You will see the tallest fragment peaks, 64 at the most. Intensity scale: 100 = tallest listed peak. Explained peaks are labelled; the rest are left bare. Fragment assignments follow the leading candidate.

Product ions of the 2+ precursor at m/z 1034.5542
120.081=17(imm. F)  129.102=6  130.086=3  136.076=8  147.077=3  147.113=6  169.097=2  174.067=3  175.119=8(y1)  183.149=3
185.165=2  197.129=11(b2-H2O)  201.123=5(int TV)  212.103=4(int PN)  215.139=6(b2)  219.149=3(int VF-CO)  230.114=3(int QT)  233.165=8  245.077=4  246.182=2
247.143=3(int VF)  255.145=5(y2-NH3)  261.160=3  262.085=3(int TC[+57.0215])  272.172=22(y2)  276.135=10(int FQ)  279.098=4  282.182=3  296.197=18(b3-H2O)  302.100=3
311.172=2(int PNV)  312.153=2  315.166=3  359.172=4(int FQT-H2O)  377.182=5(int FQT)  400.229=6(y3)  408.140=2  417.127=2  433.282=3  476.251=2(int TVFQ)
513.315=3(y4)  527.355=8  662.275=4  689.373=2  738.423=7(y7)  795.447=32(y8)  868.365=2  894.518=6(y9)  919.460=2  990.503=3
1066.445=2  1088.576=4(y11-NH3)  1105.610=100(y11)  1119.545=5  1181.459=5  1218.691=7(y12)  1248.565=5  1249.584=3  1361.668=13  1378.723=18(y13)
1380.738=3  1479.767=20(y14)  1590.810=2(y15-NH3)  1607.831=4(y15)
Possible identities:
1. ITVFQTC[+57.0215]LPNVGPGALQPR, probability 99%
Formula: C92H150N26O26S | Precursor mass error: +0.2 ppm | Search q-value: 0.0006 | Measured neutral mass: 2067.094 Da | Residues the ladder does not order: I1-T2, V3-F4, P9-N10, P13-A15

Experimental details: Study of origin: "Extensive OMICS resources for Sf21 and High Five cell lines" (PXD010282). Species listed for the study: Spodoptera frugiperda and Trichoplusia ni. Experimental condition: strain: Sf21; material: cells; extract: tryptic peptides, high pH reversed-phase prefractionated; method: MaxQuant Andromeda peak list, HCD FTMS. Enzymatic digestion was performed using trypsin. Where isotope peaks gave a fragment's charge, it was converted to its singly charged m/z.